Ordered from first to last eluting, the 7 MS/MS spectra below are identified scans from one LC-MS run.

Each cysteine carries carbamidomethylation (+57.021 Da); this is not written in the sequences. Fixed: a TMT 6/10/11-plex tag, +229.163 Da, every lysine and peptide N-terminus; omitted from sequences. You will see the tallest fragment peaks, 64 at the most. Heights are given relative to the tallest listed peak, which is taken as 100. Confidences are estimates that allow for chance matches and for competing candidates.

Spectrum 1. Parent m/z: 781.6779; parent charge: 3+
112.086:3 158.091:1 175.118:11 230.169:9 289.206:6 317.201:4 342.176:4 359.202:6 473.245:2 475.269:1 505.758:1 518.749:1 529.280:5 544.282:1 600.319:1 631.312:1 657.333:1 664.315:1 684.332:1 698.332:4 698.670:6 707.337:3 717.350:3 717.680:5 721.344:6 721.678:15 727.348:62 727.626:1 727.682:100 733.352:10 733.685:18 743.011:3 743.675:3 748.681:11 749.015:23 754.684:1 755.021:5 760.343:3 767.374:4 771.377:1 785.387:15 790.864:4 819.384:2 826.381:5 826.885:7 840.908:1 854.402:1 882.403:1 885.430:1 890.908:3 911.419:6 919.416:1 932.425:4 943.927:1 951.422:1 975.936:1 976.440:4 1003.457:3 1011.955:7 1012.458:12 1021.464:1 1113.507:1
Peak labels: 175.118 y1, 359.202 y3, 473.245 y4, 544.282 y5, 631.312 y6, 785.387 y8, 317.201 b1, 664.315 b4, 158.091 y1-NH3, 342.176 y3-NH3, 767.374 y8-H2O, 505.758 y10-H3PO4^2+, 790.864 y20-H3PO4^2+, 826.381 y21-H3PO4^2+, 890.908 y22-H3PO4^2+, 529.280 b3-CH4SO, 600.319 b4-CH4SO, 760.343 b6-H2O, 771.377 b7-CH4SO, 885.430 b9-CH4SO, 1113.507 b13-CH4SO, 289.206 a1, 748.681 prec-H3PO4^3+, 112.086 Imm-R-NH3, 230.169 cleaved tag, 749.015 prec-H3PO4^3+ iso1, 826.885 y21-H3PO4^2+ iso1
Rank 1: SM[+15.9949]EAGGGGGGGGGGS[+79.9663]RPGSANPSR as its M+1 isotope - 99%
Mods: oxidation on M2 and phosphorylation on S15
Calculated monoisotopic mass: 2341.0069 Da
Organism: Chlamydomonas reinhardtii
Order not shown by the fragments: M2-A4, G5-R16, P17-G18, P22-S23

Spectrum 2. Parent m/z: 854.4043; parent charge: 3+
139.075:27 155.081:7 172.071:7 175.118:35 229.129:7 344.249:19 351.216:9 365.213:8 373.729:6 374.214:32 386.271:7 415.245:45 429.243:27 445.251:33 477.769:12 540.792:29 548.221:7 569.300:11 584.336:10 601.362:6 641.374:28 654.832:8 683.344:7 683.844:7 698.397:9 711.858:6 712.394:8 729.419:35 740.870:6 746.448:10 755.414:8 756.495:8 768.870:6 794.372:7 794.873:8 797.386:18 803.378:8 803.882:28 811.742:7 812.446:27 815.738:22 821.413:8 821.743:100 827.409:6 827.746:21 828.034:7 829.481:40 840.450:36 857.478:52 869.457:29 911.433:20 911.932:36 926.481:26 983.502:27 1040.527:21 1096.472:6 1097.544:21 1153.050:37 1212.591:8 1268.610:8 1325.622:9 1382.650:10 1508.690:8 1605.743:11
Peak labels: 175.118 y1, 374.214 y4, 445.251 y5, 641.374 y7, 698.397 y8, 755.414 y9, 869.457 y11, 926.481 y12, 983.502 y13, 1040.527 y14, 1097.544 y15, 1268.610 y18, 1325.622 y19, 1382.650 y20, 386.271 b1, 601.362 b3, 729.419 b4, 365.213 b4^2+, 857.478 b5, 429.243 b5^2+, 477.769 b6^2+, 229.129 y2-NH3, 1508.690 y22-H3PO4, 1605.743 y23-H3PO4, 803.378 y23-H3PO4^2+, 584.336 b3-NH3, 712.394 b4-NH3, 840.450 b5-NH3, 540.792 b8-H3PO4^2+, 569.300 b9-H3PO4^2+, 654.832 b12-H3PO4^2+, 683.344 b13-H3PO4^2+, 711.858 b14-H3PO4^2+, 768.870 b16-H3PO4^2+, 797.386 b17-H3PO4^2+, 911.433 b21-H3PO4^2+, 829.481 a5, 821.413 prec-H3PO4^3+, 155.081 int(PG), 172.071 int(GGG), 683.844 b13-H3PO4^2+ iso1, 803.882 y23-H3PO4^2+ iso1, 821.743 prec-H3PO4^3+ iso1, 911.932 b21-H3PO4^2+ iso1
Rank 1: RSQQQPGS[+79.9663]GGGGGGGGGGGGGPVAGAAR as its M+1 isotope - 99%
Mods: phosphorylation on S8
Calculated monoisotopic mass: 2559.1891 Da
Organism: Chlamydomonas reinhardtii
Order not shown by the fragments: S2-Q3, G7-S8, P22-V23, G25-A27

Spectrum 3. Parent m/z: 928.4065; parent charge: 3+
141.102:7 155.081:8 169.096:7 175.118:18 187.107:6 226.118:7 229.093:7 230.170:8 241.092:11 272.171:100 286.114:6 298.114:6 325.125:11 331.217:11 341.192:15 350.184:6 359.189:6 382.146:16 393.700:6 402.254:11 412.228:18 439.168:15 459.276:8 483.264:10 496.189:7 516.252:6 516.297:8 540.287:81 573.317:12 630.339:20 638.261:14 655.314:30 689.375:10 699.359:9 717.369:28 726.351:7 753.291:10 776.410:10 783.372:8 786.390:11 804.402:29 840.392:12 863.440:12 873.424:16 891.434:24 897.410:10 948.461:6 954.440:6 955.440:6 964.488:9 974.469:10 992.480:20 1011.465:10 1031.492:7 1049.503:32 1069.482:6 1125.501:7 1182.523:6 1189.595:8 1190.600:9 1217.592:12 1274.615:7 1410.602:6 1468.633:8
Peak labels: 175.118 y1, 272.171 y2, 439.168 y3, 638.261 y6, 753.291 y7, 331.217 b1, 402.254 b2, 459.276 b3, 516.297 b4, 573.317 b5, 630.339 b6, 717.369 b7, 804.402 b8, 891.434 b9, 992.480 b10, 1049.503 b11, 1217.592 b13, 1274.615 b14, 341.192 y3-H3PO4, 412.228 y4-H3PO4, 483.264 y5-H3PO4, 540.287 y6-H3PO4, 655.314 y7-H3PO4, 726.351 y8-H3PO4, 783.372 y9-H3PO4, 840.392 y10-H3PO4, 897.410 y11-H3PO4, 954.440 y12-H3PO4, 1011.465 y13-H3PO4, 1125.501 y15-H3PO4, 1182.523 y16-H3PO4, 1410.602 y20-H3PO4, 699.359 b7-H2O, 786.390 b8-H2O, 873.424 b9-H2O, 974.469 b10-H2O, 1031.492 b11-H2O, 689.375 a7, 776.410 a8, 863.440 a9, 964.488 a10, 1189.595 a13, 141.102 int(PA-CO), 155.081 int(GP), 169.096 int(PA), 226.118 int(GPA), 229.093 int(GGGG), 230.170 cleaved tag, 955.440 y12-H3PO4 iso1, 1190.600 a13 iso1
Rank 1: TAGGGGSSSTGPAGGGGGGGGGGGGGAN[+0.9840]GAAS[+79.9663]PR as its M+1 isotope - 90%
Mods: deamidation on N28 and phosphorylation on S32
Calculated monoisotopic mass: 2781.1903 Da
Organism: Chlamydomonas reinhardtii
Order not shown by the fragments: P12-A13, G15-A27, G29-A31

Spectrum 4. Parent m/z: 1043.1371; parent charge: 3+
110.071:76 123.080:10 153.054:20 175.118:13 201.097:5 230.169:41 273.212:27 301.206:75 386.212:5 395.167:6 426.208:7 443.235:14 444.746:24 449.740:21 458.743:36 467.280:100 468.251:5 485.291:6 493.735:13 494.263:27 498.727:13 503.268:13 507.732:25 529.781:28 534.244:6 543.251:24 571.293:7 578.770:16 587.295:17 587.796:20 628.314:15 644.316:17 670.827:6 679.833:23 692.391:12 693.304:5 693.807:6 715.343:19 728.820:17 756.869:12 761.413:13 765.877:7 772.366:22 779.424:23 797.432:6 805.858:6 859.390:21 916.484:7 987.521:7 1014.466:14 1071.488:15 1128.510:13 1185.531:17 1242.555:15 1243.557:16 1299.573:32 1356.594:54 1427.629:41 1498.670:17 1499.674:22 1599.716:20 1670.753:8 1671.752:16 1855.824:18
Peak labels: 175.118 y1, 386.212 y3, 443.235 y4, 571.293 y6, 628.314 y7, 715.343 y8, 772.366 y9, 1071.488 y13, 1128.510 y14, 1185.531 y15, 1242.555 y16, 1299.573 y17, 1356.594 y18, 1427.629 y19, 1498.670 y20, 1599.716 y21, 1670.753 y22, 1855.824 y25, 301.206 b1, 485.291 b3, 1014.466 b8, 507.732 b8^2+, 543.251 b9^2+, 578.770 b10^2+, 693.304 b13^2+, 728.820 b14^2+, 426.208 y4-NH3, 467.280 b3-H2O, 692.391 b6-H2O, 779.424 b7-H3PO4, 859.390 b7-H2O, 916.484 b8-H3PO4, 458.743 b8-H3PO4^2+, 498.727 b8-H2O^2+, 987.521 b9-H3PO4, 494.263 b9-H3PO4^2+, 534.244 b9-H2O^2+, 529.781 b10-H3PO4^2+, 587.295 b11-H3PO4^2+, 644.316 b13-H3PO4^2+, 679.833 b14-H3PO4^2+, 765.877 b16-H3PO4^2+, 805.858 b16-H2O^2+, 273.212 a1, 395.167 int(HAAN[+0.9840]), 110.071 Imm-H, 230.169 cleaved tag, 587.796 b11-H3PO4^2+ iso1, 693.807 b13^2+ iso1, 1243.557 y16 iso1, 1499.674 y20 iso1, 1671.752 y22 iso1
Rank 1: APSPAGS[+79.9663]HAAN[+0.9840]GGAATAAGGGGGGGGQGSGGAGPNR as its M+1 isotope - 90%
Mods: phosphorylation on S7 and deamidation on N11
Calculated monoisotopic mass: 3125.3863 Da
Organism: Chlamydomonas reinhardtii
Order not shown by the fragments: P2-S3, P4-H8, G24-Q27, G31-A32, P34-N35

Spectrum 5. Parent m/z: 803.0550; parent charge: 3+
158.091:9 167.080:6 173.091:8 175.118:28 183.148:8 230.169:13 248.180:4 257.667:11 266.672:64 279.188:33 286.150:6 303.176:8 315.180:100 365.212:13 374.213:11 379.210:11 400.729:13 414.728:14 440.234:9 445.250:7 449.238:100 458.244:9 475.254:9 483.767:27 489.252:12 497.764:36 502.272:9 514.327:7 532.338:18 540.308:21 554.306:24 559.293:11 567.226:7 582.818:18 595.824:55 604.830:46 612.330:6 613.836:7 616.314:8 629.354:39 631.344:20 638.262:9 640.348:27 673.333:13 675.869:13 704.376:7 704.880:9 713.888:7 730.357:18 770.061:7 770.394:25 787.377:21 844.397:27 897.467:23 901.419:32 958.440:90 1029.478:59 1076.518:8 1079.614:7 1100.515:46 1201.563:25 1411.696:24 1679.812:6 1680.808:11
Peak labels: 175.118 y1, 303.176 y3, 374.213 y4, 445.250 y5, 502.272 y6, 559.293 y7, 616.314 y8, 673.333 y9, 730.357 y10, 787.377 y11, 844.397 y12, 901.419 y13, 958.440 y14, 1029.478 y15, 1100.515 y16, 1201.563 y17, 1411.696 y19, 514.327 b3, 257.667 b3^2+, 629.354 b4, 315.180 b4^2+, 379.210 b6^2+, 414.728 b7^2+, 158.091 y1-NH3, 286.150 y3-NH3, 1679.812 y23-H3PO4, 612.330 b4-NH3, 897.467 b8-H3PO4, 449.238 b8-H3PO4^2+, 497.764 b9-H3PO4^2+, 554.306 b10-H3PO4^2+, 604.830 b11-H3PO4^2+, 640.348 b12-H3PO4^2+, 675.869 b13-H3PO4^2+, 704.376 b14-H3PO4^2+, 770.061 prec-H3PO4^3+, 173.091 int(TA), 230.169 cleaved tag, 704.880 b14-H3PO4^2+ iso1, 770.394 prec-H3PO4^3+ iso1, 1680.808 y23-H3PO4 iso1
Rank 1: GARN[+0.9840]GAAS[+79.9663]PLTAAGGGGGGGGGAAGAR as its M+1 isotope - 90%
Mods: deamidation on N4 and phosphorylation on S8
Calculated monoisotopic mass: 2405.1400 Da
Organism: Chlamydomonas reinhardtii
Order not shown by the fragments: G1-R3, G5-A6, P9-L10, G25-A26

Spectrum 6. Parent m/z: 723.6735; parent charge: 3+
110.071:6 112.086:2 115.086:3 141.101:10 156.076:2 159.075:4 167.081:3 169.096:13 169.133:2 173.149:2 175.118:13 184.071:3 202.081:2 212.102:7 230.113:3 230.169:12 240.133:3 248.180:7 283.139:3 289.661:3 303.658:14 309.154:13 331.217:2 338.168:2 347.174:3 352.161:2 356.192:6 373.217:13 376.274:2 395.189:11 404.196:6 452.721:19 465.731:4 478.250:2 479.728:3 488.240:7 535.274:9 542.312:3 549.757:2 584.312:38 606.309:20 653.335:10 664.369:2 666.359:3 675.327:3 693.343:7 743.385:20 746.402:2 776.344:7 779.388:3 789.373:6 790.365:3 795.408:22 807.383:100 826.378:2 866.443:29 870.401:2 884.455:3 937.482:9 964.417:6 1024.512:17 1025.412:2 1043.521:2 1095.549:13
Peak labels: 175.118 y1, 373.217 y3, 584.312 y5, 964.417 y9, 331.217 b1, 478.250 b2, 535.274 b3, 606.309 b4, 693.343 b5, 807.383 b6, 356.192 y3-NH3, 653.335 y6-H3PO4, 795.408 y8-H3PO4, 866.443 y9-H3PO4, 937.482 y10-H3PO4, 1024.512 y11-H3PO4, 1095.549 y12-H3PO4, 870.401 y19-H3PO4^2+, 542.312 b4-CH4SO, 675.327 b5-H2O, 743.385 b6-CH4SO, 789.373 b6-H2O, 779.388 a6, 141.101 int(PA-CO), 159.075 int(AS), 169.096 int(PA), 184.071 int(SN-H2O), 202.081 int(SN), 212.102 int(NP), 230.113 int(AAS), 240.133 int(PAA), 283.139 int(NPA), 309.154 int(PNP), 112.086 Imm-R-NH3, 230.169 cleaved tag
Rank 1: TM[+15.9949]GASNPAASAAAAS[+79.9663]PNPTR as its M+1 isotope - 99%
Mods: oxidation on M2 and phosphorylation on S15
Calculated monoisotopic mass: 2166.9932 Da
Organism: Chlamydomonas reinhardtii
Order not shown by the fragments: P7-A11, A12-S15, P16-N17, P18-T19

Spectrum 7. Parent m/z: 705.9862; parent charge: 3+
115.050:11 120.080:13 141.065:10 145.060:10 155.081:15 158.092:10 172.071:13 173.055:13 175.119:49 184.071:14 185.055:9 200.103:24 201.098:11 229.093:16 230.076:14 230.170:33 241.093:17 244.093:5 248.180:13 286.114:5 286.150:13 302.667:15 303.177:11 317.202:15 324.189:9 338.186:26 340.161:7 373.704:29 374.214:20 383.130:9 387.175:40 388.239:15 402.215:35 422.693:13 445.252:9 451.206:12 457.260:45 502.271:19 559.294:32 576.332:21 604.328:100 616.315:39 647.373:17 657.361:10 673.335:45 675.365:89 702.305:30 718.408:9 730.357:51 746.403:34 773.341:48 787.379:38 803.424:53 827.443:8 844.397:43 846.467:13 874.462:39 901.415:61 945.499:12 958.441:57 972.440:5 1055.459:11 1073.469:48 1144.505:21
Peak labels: 175.119 y1, 303.177 y2, 374.214 y3, 445.252 y4, 502.271 y5, 559.294 y6, 616.315 y7, 673.335 y8, 730.357 y9, 787.379 y10, 844.397 y11, 958.441 y13, 1073.469 y14, 1144.505 y15, 317.202 b1, 388.239 b2, 702.305 b4, 773.341 b5, 972.440 b8, 158.092 y1-NH3, 286.150 y2-NH3, 457.260 b3-H3PO4, 604.328 b4-H3PO4, 675.365 b5-H3PO4, 746.403 b6-H3PO4, 803.424 b7-H3PO4, 874.462 b8-H3PO4, 945.499 b9-H3PO4, 115.050 int(GG), 145.060 int(N[+0.9840]G-CO), 172.071 int(GGG), 173.055 int(N[+0.9840]G), 200.103 int(AQ), 229.093 int(GGGG), 230.076 int(N[+0.9840]GG), 244.093 int(AN[+0.9840]G), 120.080 Imm-F, 230.170 cleaved tag
Rank 1: SAS[+79.9663]FAAGAAN[+0.9840]GGGGGGGGGAAQR - 90%
Mods: phosphorylation on S3 and deamidation on N10
Calculated monoisotopic mass: 2114.9334 Da
Organism: Chlamydomonas reinhardtii
Order not shown by the fragments: S3-F4, A6-A8

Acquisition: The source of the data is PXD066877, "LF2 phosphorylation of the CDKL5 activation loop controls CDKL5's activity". The sample was prepared from Chlamydomonas reinhardtii. Experimental condition: method: TMT 6-plex, Q Exactive Plus. The peptides result from digestion with trypsin. For these spectra the fragmentation method was HCD.